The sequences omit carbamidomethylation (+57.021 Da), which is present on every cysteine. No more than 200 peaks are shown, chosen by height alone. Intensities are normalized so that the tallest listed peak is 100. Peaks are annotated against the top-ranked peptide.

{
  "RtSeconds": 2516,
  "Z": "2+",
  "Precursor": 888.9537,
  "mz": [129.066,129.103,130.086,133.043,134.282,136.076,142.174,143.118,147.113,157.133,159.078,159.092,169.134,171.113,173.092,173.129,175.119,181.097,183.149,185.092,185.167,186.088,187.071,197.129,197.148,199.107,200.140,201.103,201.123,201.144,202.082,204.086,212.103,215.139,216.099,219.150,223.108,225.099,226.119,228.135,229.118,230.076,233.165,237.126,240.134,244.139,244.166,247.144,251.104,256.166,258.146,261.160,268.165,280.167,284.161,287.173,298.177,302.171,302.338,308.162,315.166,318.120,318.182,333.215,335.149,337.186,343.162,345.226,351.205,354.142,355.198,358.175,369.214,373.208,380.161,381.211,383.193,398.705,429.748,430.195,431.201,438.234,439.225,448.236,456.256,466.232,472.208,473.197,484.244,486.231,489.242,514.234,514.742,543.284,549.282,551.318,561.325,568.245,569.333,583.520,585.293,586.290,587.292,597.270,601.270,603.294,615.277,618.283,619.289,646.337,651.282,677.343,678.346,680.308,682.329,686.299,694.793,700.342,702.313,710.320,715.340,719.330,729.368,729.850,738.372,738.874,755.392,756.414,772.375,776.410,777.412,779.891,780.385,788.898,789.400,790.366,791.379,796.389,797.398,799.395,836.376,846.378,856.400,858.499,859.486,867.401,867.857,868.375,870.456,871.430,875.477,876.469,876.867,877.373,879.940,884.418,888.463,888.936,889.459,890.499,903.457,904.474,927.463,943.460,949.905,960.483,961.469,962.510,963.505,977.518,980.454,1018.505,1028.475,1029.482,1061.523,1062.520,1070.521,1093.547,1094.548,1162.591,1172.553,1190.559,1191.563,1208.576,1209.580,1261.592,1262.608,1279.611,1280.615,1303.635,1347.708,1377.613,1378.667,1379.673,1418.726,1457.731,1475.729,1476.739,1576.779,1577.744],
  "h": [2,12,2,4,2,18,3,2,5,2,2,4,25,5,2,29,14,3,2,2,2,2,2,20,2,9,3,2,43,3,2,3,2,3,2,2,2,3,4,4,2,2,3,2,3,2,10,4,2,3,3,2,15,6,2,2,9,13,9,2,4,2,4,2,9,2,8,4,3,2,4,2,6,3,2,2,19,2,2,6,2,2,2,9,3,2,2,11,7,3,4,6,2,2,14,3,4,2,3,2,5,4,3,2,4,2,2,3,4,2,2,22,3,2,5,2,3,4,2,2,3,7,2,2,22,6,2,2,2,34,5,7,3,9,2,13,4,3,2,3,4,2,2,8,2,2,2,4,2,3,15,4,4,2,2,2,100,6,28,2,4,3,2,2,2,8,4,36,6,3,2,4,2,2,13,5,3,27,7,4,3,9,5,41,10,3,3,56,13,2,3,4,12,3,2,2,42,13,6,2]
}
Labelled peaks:
175.12: y1+
335.15: y2+
448.24: y3+
549.28: y4+
677.34: y5+
776.41: y6+
875.48: y7+
962.51: y8+
1093.55: y9+
1208.58: y10+
1279.61: y11+
1378.67: y12+
1475.73: y13+
738.37: y13++
1576.78: y14+
788.90: y14++
201.12: b2+
302.17: b3+
569.33: b6+
318.12: y2-NH3+
1190.56: y10-H2O+
1261.59: y11-H2O+
1457.73: y13-H2O+
729.37: y13-H2O++
729.85: y13-NH3++
779.89: y14-H2O++
284.16: b3-H2O+
381.21: b4-H2O+
551.32: b6-H2O+
884.42: b9-H2O+
173.13: a2+
879.94: prec-H2O++
143.12: internal VA-CO
159.08: internal AD-CO
169.13: internal PV-CO
171.11: internal VA
181.10: internal TP-H2O
187.07: internal AD
197.13: internal PV
199.11: internal TP
200.14: internal VQ-CO
215.14: internal TI
228.14: internal VQ
268.17: internal PVA
280.17: internal VTP-H2O
298.18: internal VTP
369.21: internal TPVA
383.19: internal PVAD
514.23: internal PVADM
133.04: immonium C(cam)
678.35: y5+ M+1
738.87: y13++ M+1
777.41: y6+ M+1
789.40: y14++ M+1
963.51: y8+ M+1
1094.55: y9+ M+1
1191.56: y10-H2O+ M+1
1209.58: y10+ M+1
1280.62: y11+ M+1
1379.67: y12+ M+1
1476.74: y13+ M+1
Best match: TVTPVADMSVVQTICR
Confidence: confident, 99%
Molecular formula: C74H129N21O25S2
Share of listed intensity explained: 55%
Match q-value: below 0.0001
Protein match: Dynein heavy chain (QR46_2868, A0A132NSU9)
Species: Giardia duodenalis
Order not fixed by the main ion series: T1-V2

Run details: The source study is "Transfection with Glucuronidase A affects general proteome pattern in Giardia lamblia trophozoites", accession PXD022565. The analysed material came from Giardia duodenalis assemblage B. The study tests how stable transfection with a plasmid expressing a foreign gene (E. coli glucuronidase A, GusA, with a puromycin resistance marker) changes the whole proteome of Giardia lamblia WBC6 trophozoites. Untransfected and GusA-transfected trophozoites were compared by label-free shotgun proteomics with three biological replicates each and three repeat injections. Sample details: strain: WBC6; material: trophozoites; genotype: wild type (untransfected); medium: modified TYI-S-33. Digestion was done with trypsin. Instrument: Q Exactive HF; fragmentation: HCD.